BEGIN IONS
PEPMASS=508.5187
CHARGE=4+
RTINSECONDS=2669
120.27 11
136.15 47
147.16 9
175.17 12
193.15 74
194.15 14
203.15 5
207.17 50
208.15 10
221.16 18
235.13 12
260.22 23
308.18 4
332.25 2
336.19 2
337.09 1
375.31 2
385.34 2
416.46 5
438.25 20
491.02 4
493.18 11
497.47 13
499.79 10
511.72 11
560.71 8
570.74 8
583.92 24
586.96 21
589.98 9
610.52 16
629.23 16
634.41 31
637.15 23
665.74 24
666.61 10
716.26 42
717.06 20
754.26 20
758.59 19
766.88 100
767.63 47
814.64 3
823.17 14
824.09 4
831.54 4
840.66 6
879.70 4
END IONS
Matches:
  MAALEDKNSLLREVENAK - 98%
Chemical formula: C85H147N25O30S | Intensity explained: 21% | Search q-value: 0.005 | From protein: Liprin-alpha 1 (Ppfia1, B8QI33) | Location: 494-511 | Organism: Mus musculus | Observed mass: 2030.046 Da | Residues whose order the peaks leave open: D6-K7, N8-E15, N16-A17
Matched peaks: y1 147.16 | a2 175.17 | b2 203.15 | y3 332.25 | y10-H2O^2+ 570.74 | y15^3+ 586.96 | y16^3+ 610.52 | b17^3+ 629.23 | y17^3+ 634.41 | y11^2+ 637.15 | y13^2+ 758.59 | y14^2+ 823.17 | y15^2+ 879.70

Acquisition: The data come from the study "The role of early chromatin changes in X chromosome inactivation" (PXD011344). Sample organism: Mus musculus. Recorded for this sample: strain: TX1072 female embryonic stem cell line or derived clone; material: embryonic stem cell nuclear extract; extract: anti-FLAG immunoprecipitation, on-bead digest. The digesting enzyme was trypsin. The fragmentation method was HCD, and the measurements were made on Orbitrap Fusion. The fragment scans are low resolution (about ±0.5 m/z).